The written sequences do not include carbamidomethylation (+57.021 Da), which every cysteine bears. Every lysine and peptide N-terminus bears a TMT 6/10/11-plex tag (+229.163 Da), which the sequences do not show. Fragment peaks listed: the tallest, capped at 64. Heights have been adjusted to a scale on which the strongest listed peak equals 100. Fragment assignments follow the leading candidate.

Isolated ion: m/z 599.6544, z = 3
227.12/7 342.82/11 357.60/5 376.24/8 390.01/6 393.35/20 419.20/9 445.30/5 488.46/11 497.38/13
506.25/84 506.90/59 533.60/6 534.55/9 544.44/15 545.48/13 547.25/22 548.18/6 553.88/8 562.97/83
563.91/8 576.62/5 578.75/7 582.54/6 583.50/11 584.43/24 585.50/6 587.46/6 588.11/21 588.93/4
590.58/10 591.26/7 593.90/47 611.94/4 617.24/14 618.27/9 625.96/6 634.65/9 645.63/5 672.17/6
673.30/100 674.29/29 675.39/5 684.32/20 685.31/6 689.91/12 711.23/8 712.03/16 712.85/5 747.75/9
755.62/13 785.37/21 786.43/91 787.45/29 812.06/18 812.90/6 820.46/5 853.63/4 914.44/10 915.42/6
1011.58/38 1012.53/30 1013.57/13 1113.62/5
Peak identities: y3 at 419.20; y4 at 547.25; y5 at 684.32; y5++ at 342.82; y6 at 785.37; y6++ at 393.35; y7 at 914.44; y8 at 1011.58; y8++ at 506.25; y9++ at 562.97; b2 at 445.30; b3 at 544.44; b4 at 673.30; b5 at 786.43; b7++ at 506.90; b8 at 1113.62; b9++ at 625.96; b10++ at 689.91; b11++ at 755.62; b12++ at 812.06; y8-H2O++ at 497.38; y9-H2O++ at 553.88; prec-H2O+++ at 593.90; y4 isotope at 548.18; b4 isotope at 674.29; y5 isotope at 685.31; b5 isotope at 787.45; y7 isotope at 915.42
Possible sequences:
1. QSVELPETHQMLR 99%
Mods: only the fixed ones
Formula: C74[13C]4H130N21[15N]O24S
Calculated mass: 1795.9454 Da
Precursor error: -2.2 ppm
Intensity explained: 71%
Bond coverage: 11 of 12
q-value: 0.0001
Taxon: Rattus norvegicus
Specificity: one end was not made by the enzyme

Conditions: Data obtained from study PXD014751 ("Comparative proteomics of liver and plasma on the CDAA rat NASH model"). Taxon: Rattus norvegicus. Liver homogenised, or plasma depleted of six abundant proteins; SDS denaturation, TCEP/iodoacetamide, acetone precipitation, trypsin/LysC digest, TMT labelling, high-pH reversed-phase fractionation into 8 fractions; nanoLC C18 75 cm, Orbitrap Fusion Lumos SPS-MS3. Recorded for this sample: strain: Han Wistar (RjHan:WI); time: 12 weeks on diet; diet: CDAA and CSAA animals mixed in one TMT plex. The protease used was trypsin. Mass spectrometer Orbitrap Fusion Lumos, fragmentation CID. Fragment masses are of low resolution, good to about 0.5 m/z.